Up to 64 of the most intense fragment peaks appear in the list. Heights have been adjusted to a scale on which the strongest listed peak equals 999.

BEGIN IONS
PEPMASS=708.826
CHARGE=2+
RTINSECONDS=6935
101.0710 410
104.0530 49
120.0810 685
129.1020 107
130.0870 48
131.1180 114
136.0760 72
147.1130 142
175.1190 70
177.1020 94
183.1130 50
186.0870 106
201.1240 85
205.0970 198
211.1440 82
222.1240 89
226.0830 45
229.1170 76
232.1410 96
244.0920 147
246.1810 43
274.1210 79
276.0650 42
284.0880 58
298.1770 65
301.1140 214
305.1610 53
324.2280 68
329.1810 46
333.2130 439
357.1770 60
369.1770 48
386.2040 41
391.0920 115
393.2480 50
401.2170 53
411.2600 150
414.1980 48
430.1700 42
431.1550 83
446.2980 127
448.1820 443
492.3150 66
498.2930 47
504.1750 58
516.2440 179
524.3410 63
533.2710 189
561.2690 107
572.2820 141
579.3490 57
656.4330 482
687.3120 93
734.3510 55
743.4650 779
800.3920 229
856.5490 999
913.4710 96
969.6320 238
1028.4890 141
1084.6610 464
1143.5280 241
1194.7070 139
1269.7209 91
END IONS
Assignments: {"y1 +R": 175.1190, "y4 +SYF": 572.2820, "y5 +D": 687.3120, "y6 +L": 800.3920, "y7 +I": 913.4710, "y9 +DD": 1143.5280, "b2 +LC(+57.02)": 274.1210, "b4 +DD": 504.1750, "y2-NH3": 305.1610, "immonium F": 120.0810, "immonium Y": 136.0760}
Best hit: LC(+57.02)DDILDSYFR
Posterior probability: 99%
PTMs: carbamidomethylation on C2; Monoisotopic mass: 1415.6391 Da; Matched intensity: 18%; Bonds covered: 6 of 10; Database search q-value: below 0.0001; Protein: Metaxin (Mtx3, A0ABK0LPS2); Position in protein: 232-242; Neutral mass: 1415.637 Da; Stretches of unproven order: L1-C2, S8-F10
Likely co-fragmented peptide: FGQDIISPLLSVK (2+, m/z 708.91): y1 147.1130, b2 205.0970, y2 246.1810, y3 333.2130, y4 446.2980, b4 448.1820, b5 561.2690, y6 656.4330, y7 743.4650, y8 856.5490, y9 969.6320, y10 1084.6610

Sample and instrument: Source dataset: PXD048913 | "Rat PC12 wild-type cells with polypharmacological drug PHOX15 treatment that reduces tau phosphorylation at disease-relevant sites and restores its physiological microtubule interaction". The sample was obtained from Rattus norvegicus. Peptides were produced with trypsin as the protease. Measurements were performed with Q Exactive as the instrument.